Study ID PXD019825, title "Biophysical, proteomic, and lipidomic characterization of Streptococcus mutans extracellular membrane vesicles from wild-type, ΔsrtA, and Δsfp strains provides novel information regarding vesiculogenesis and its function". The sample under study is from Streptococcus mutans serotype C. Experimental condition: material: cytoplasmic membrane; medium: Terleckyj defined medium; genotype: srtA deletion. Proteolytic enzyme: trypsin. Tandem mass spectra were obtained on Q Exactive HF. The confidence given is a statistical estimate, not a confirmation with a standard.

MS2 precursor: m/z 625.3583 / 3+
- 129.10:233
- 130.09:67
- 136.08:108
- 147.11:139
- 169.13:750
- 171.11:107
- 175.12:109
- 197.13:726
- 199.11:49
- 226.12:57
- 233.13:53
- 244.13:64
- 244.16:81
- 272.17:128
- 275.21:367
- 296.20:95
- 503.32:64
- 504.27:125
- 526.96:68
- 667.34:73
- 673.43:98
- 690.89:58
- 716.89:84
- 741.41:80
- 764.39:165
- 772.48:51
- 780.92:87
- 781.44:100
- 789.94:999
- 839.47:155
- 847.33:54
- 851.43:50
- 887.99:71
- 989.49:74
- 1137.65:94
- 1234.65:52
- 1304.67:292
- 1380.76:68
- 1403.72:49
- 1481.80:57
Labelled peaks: 147.11 [y1 +K], 275.21 [y2 +K], 503.32 [y4 +LD], 673.43 [y6 +AV], 772.48 [y7 +V], 1137.65 [y10 +TE(na)L], 1380.76 [y13 +GSV], 690.89 [y13(2+)], 1481.80 [y14 +T], 741.41 [y14(2+)], 789.94 [y15(2+) +P], 526.96 [y15(3+)], 839.47 [y16(2+) +V], 887.99 [y17(2+) +P], 197.13 [b2 +VP], 296.20 [b3 +V], 989.49 [b10], 129.10 [y1-18], 130.09 [y1-17], 780.92 [y15-18(2+)], 781.44 [y15-17(2+)], 169.13 [a2], 171.11 [int. VA], 199.11 [int. PT], 244.13 [int. DK]
Proposed peptides: {"VPVPTGSVTELVAVLDKK + a sodium ion in place of a proton (+21.982 Da) (site open)": "90%"}
Source protein: Glyceraldehyde-3-phosphate dehydrogenase (gapC, Q8DVV3)
Protein positions: 237-254
Taxon: Streptococcus mutans
Observed mass: 1873.053 Da